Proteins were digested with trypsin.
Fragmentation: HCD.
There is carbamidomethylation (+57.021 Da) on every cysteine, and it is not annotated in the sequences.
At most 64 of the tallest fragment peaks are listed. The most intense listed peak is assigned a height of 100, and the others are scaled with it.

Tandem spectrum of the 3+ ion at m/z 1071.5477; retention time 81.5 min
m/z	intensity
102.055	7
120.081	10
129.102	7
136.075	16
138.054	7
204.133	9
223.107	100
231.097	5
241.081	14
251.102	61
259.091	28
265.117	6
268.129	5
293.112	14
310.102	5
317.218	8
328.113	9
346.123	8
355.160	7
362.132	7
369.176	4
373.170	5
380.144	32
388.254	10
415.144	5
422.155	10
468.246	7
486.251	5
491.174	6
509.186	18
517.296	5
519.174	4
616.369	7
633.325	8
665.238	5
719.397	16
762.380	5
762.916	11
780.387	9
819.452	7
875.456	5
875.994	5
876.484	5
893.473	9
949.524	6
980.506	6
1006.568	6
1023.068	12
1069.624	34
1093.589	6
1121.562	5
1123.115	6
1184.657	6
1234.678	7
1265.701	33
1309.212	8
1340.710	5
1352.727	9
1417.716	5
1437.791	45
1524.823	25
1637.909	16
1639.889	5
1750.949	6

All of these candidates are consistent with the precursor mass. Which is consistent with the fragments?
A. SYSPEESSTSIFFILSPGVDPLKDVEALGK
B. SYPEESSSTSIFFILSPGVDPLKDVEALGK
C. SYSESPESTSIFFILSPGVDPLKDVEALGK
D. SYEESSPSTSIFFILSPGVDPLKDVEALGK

D fits best. Per candidate, the matched b and y ions number 18 for A, 18 for B, 18 for C and 23 for D.

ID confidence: 0.99
Fragment assignments: immonium E at 102.055 | immonium F at 120.081 | y1-H2O at 129.102 | immonium Y at 136.075 | y2 at 204.133 | a2 at 223.107 | internal EE-CO at 231.097 | internal EE-H2O at 241.081 | b2 at 251.102 | internal EE at 259.091 | internal YE-CO at 265.117 | internal YE at 293.112 | y3 at 317.218 | internal EES-H2O at 328.113 | internal EES at 346.123 | b3-H2O at 362.132 | internal PGVD at 369.176 | internal SPST at 373.170 | b3 at 380.144 | y4 at 388.254 | internal YEE at 422.155 | internal PSTSI at 486.251 | b4-H2O at 491.174 | b4 at 509.186 | y5 at 517.296 | y6 at 616.369 | internal PSTSIF at 633.325 | b6-H2O at 665.238 | y14++ at 719.397 | y15++ at 762.916 | y16++ at 819.452 | y17++ at 875.994 | y18++ at 949.524 | y19++ at 1023.068 | y10 at 1069.624 | y21++ at 1123.115 | y11 at 1184.657 | y24++ at 1265.701 | y25++ at 1309.212 | y26++ at 1352.727 | y14 at 1437.791 | y15 at 1524.823 | y16 at 1637.909